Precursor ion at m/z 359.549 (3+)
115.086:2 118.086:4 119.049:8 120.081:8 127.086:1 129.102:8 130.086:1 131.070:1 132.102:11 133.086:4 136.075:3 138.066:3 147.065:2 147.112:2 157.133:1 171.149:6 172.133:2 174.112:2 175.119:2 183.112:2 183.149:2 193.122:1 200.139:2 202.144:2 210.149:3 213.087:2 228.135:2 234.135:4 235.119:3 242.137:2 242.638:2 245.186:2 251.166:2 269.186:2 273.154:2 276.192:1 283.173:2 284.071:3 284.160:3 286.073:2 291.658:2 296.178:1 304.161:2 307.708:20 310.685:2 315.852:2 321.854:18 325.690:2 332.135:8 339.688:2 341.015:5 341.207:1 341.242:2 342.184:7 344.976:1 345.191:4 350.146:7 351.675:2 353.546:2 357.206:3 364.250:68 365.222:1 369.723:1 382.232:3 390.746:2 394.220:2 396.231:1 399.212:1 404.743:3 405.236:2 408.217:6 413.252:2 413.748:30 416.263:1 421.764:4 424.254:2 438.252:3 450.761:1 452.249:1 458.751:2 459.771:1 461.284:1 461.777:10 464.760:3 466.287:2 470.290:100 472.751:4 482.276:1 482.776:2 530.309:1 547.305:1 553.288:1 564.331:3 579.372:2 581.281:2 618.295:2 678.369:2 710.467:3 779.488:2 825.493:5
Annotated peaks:
ion	m/z
y1	132.10
int(PD)	213.09
b2	235.12
y2	245.19
b3-H2O	332.14
b3	350.15
b6-NH3^2	351.68
p-H2O^3	353.55
y6^2	364.25
b7-NH3^2	408.22
y7-NH3^2	413.25
y7^2	421.76
y8-H2O^2	461.28
y8-NH3^2	461.78
b8-NH3^2	464.76
y8^2	470.29
y6-NH3	710.47
y7-NH3	825.49
Candidate: HPDGRRLLL (very high, 99%)
Molecular formula: C47H81N17O12
Calculated mass: 1075.6251 Da
Intensity explained: 49%
Bond coverage: 5 of 8
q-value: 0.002
Protein match: Plexin-C1 (PLXNC1, O60486)
Location: 287-295
Taxon: Homo sapiens
Neutral mass: 1075.625 Da
Order not fixed by the main ion series: G4-L7

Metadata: The sample analysed here came from Homo sapiens. The sample: strain: LP-1; material: cell line MHC class I immunopeptides; extract: 20% acetonitrile C18 elution. The peptides went into the measurement without being digested by a protease. Mass spectrometer Q Exactive, fragmentation HCD.